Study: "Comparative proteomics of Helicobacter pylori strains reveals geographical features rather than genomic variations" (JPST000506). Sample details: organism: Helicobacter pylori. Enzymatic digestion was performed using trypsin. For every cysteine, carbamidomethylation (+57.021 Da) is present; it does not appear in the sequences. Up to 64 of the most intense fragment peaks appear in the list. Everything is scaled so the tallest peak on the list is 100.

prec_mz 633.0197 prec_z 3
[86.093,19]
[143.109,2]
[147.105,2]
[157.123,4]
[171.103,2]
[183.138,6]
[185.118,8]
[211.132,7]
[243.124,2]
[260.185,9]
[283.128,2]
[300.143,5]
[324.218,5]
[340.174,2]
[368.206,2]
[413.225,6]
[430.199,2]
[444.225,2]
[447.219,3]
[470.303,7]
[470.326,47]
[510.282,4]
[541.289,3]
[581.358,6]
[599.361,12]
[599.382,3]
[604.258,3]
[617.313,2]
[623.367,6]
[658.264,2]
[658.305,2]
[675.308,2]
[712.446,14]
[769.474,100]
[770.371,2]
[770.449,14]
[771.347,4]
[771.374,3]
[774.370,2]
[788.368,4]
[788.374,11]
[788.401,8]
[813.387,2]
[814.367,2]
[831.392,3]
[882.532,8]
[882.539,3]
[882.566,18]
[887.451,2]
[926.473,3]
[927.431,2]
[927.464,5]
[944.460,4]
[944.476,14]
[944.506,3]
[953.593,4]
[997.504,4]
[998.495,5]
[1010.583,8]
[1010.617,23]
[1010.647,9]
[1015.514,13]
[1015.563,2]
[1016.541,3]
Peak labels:
470.33  y4
599.38  y5
712.45  y6
769.47  y7
882.57  y8
953.59  y9
1010.62  y10
617.31  b6
788.40  b8
887.45  b9
944.48  b10
1015.51  b11
581.36  y5-H2O
770.37  b8-H2O
771.37  b8-NH3
926.47  b10-H2O
927.46  b10-NH3
997.50  b11-H2O
998.50  b11-NH3
447.22  internal ALDF
86.09  imm L/I
Peptide matches: {"IALDFGNGVGALGLEPILK": 0.90}
Modifications: none | Molecular formula: C88H145N21O25 | Theoretical neutral mass: 1896.0720 Da | Cleavages seen: 9 of 18 | Neutral mass: 1896.037 Da | Order taken from the database: I1-G6, N7-G8, P16-K19